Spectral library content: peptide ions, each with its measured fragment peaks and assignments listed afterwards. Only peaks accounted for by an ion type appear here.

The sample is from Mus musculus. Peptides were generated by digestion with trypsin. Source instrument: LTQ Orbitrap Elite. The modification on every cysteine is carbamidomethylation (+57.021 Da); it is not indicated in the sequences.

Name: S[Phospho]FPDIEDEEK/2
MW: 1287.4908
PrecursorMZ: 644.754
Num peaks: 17
120.081 6 imm F
129.102 6 y1-18
147.113 9 y1
185.092 7 internal-PD-28
213.087 11 internal-PD
217.097 5 b2-98
276.156 12 y2
287.080 7 a2
314.151 20 b3-98
326.172 6 internal-PDI
487.720 100 y8^2
520.226 6 y4
595.764 40 precursor-98^2
649.268 14 y5
762.353 18 y6
877.379 24 y7
974.432 66 y8
Est. probability: 0.99

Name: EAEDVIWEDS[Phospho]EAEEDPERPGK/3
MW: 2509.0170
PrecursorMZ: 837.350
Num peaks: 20
155.082 24 internal-PG
159.092 13 imm W
173.092 24 a2
201.087 10 b2
227.066 18 internal-ED-18
245.077 15 internal-ED
301.187 23 y3
312.119 19 b3-18
427.146 56 b4-18
457.288 12 y4
526.214 23 b5-18
683.383 100 y6
878.377 34 y15-98^2
927.366 28 y15^2
927.453 16 y8
934.919 37 y16-98^2
983.905 16 y16^2
1056.495 13 y9
1127.536 16 y10
1569.668 15 y14-98
Est. probability: 0.99

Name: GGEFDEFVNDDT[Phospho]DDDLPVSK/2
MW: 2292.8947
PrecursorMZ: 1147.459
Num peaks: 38
115.050 7 b2
120.081 17 imm F
129.102 10 y1-18
169.134 10 internal-PV-28
187.071 6 internal-GE
197.128 8 internal-PV
216.135 9 y2-18
234.145 43 y2
244.093 16 b3
245.077 12 internal-DE
263.103 10 internal-FD
277.118 8 internal-EF
284.160 8 internal-PVS
333.213 8 y3
374.135 6 internal-EFD-18
391.162 8 b4
392.145 17 internal-EFD
412.256 9 y4-18
430.266 100 y4
488.178 11 b5-18
506.188 7 b5
543.350 24 y5
617.221 7 b6-18
635.228 8 b6
658.376 9 y6
773.402 7 y7
782.298 8 b7
888.430 7 y8
971.468 9 y9-98
1086.496 13 y10-98
1201.521 9 y11-98
1299.499 6 y11
1315.567 16 y12-98
1413.543 20 y12
1414.631 7 y13-98
1512.612 11 y13
1561.712 7 y14-98
1659.680 8 y14
Est. probability: 0.99

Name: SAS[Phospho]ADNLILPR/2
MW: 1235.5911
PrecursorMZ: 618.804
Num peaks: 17
131.082 20 a2
159.077 15 b2
175.119 19 y1
228.098 22 b3-98
272.172 74 y2
299.136 17 b4-98
385.256 100 y3
490.781 13 y9-98^2
498.340 63 y4
569.816 35 precursor-98^2
611.424 33 y5
641.291 21 b7-98
725.468 45 y6
754.373 17 b8-98
840.495 52 y7
911.531 23 y8
980.554 26 y9-98
Est. probability: 0.99

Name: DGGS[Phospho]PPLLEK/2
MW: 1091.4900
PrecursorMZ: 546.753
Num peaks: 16
129.102 19 y1-18
130.086 19 y1-17
145.061 17 a2
147.113 37 y1
173.056 23 b2
258.145 18 y2-18
276.156 26 y2
299.099 42 b4-98
383.229 39 y7-98^2
389.240 25 y3
411.740 83 y8-98^2
440.250 13 y9-98^2
497.764 69 precursor-98^2
599.377 59 y5
696.429 100 y6
822.473 19 y8-98
Est. probability: 0.99